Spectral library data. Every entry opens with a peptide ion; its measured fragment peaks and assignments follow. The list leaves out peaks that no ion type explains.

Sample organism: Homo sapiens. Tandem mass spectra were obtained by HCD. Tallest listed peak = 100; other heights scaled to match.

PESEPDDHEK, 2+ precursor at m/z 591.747
110.072 : 4 (immonium H)
129.102 : 3 (y1-H2O)
189.087 : 4 (int. ES-CO)
199.071 : 30 (int. ES-H2O)
199.107 : 15 (a2)
213.086 : 7 (int. PD)
217.082 : 7 (int. ES)
227.102 : 23 (b2)
258.144 : 3 (y2-H2O)
267.107 : 7 (int. HE)
276.155 : 7 (y2)
328.113 : 18 (int. PDD)
361.658 : 6 (y6-H2O^2)
370.663 : 26 (y6^2)
382.132 : 3 (int. DHE)
413.213 : 19 (y3)
426.179 : 16 (y7-H2O^2)
465.172 : 8 (int. PDDH)
528.242 : 13 (y4)
594.213 : 14 (int. PDDHE)
643.270 : 11 (y5)
722.305 : 9 (y6-H2O)
740.317 : 100 (y6)
851.354 : 18 (y7-H2O)
869.366 : 32 (y7)
956.391 : 7 (y8)
Estimated confidence: 99%

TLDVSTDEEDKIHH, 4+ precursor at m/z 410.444
110.071 : 59 (immonium H)
156.076 : 100 (y1)
171.076 : 8 (int. ST-H2O)
187.107 : 67 (int. VS)
187.143 : 85 (a2)
189.087 : 5 (int. ST)
199.072 : 5 (int. TD-H2O)
201.123 : 28 (int. LD-CO)
215.103 : 10 (int. DV)
215.138 : 27 (b2)
217.081 : 18 (int. TD)
229.117 : 17 (int. LD)
245.076 : 12 (int. DE)
251.150 : 6 (int. IH)
267.661 : 5 (y4^2)
275.124 : 25 (y2-H2O)
293.134 : 15 (y2)
312.155 : 6 (b3-H2O)
325.173 : 8 (y5^2)
330.165 : 70 (b3)
380.688 : 10 (y6-H2O^2)
401.239 : 11 (a4)
406.219 : 12 (y3)
429.233 : 12 (b4)
445.210 : 25 (y7-H2O^2)
454.215 : 13 (y7^2)
494.272 : 5 (int. DKIH)
498.255 : 5 (b5-H2O)
511.729 : 42 (y8^2)
534.312 : 10 (y4)
553.247 : 14 (y9-H2O^2)
562.253 : 27 (y9^2)
605.768 : 10 (y10^2)
649.341 : 16 (y5)
760.369 : 5 (y6-H2O)
778.383 : 13 (y6)
907.425 : 7 (y7)
Estimated confidence: 99%

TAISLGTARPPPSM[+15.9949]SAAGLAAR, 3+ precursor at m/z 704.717
201.123 : 5 (int. IS)
268.165 : 2 (b3-H2O)
286.178 : 4 (b3)
355.198 : 23 (b4-H2O)
373.208 : 11 (b4)
487.300 : 3 (y5)
558.332 : 4 (y6)
572.792 : 16 (y12^2)
621.319 : 37 (y13^2)
702.890 : 3 (y15-CH4SO^2)
734.889 : 14 (y15^2)
753.416 : 8 (y16-CH4SO^2)
781.923 : 53 (y17-CH4SO^2)
785.411 : 16 (y16^2)
813.922 : 100 (y17^2)
838.464 : 13 (y18-CH4SO^2)
870.465 : 31 (y18^2)
871.498 : 27 (b9)
881.984 : 45 (y19-CH4SO^2)
913.979 : 83 (y19^2)
938.519 : 9 (y20-CH4SO^2)
970.517 : 18 (y20^2)
1241.635 : 5 (y13)
Estimated confidence: 99%